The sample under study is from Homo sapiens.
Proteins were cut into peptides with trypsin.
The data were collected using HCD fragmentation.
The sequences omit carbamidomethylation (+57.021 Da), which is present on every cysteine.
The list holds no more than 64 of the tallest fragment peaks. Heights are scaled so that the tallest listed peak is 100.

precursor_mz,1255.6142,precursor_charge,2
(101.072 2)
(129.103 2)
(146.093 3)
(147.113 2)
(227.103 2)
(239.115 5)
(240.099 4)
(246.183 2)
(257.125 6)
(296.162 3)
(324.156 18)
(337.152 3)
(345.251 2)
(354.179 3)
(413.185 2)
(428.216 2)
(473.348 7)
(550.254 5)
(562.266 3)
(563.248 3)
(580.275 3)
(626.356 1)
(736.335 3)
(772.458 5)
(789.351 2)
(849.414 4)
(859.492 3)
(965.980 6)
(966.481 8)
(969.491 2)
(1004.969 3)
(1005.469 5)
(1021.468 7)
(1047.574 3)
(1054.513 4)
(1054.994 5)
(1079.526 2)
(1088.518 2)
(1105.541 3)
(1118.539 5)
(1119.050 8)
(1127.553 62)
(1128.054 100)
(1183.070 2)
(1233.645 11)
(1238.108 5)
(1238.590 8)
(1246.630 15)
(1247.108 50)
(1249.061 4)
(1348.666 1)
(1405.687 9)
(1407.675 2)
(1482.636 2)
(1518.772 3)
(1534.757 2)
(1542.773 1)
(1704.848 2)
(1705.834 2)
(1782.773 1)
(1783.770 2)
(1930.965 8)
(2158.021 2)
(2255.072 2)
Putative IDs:
- QQPPEPEWIGDGESTSPSDKVVK [99%]
Modifications: none; Elemental formula: C109H168N28O40; Precursor error: +6.6 ppm; Matched intensity: 81%; Source protein: ATP-binding cassette sub-family F member 1 (ABCF1, Q8NE71); Species: Homo sapiens; Neutral mass: 2509.214 Da; Order not shown by the fragments: P4-E5, P6-E7, G12-E13, S14-T15, P17-D19
Fragment assignments: {"a1": 101.072, "y1-H2O": 129.103, "y1": 147.113, "PE internal": 227.103, "b2-H2O": 239.115, "b2-NH3": 240.099, "y2": 246.183, "b2": 257.125, "PPE internal": 324.156, "b3-NH3": 337.152, "y3": 345.251, "b3": 354.179, "PEW internal": 413.185, "PSDK internal": 428.216, "y4": 473.348, "PPEPE internal": 550.254, "b5-H2O": 562.266, "b5-NH3": 563.248, "b5": 580.275, "PSDKVV internal": 626.356, "PPEPEW internal": 736.335, "y7": 772.458, "b7-NH3": 789.351, "y8": 859.492, "y18^2": 965.980, "y18^2+i": 966.481, "y10": 1047.574, "b9-NH3": 1088.518, "b9": 1105.541, "y21-H2O^2": 1118.539, "y21-NH3^2": 1119.050, "y21^2": 1127.553, "y21^2+i": 1128.054, "y22-NH3^2": 1183.070, "y12": 1233.645, "precursor-NH3^2": 1247.108, "y13": 1348.666, "y14": 1405.687, "y15": 1518.772, "y16": 1704.848, "y18": 1930.965}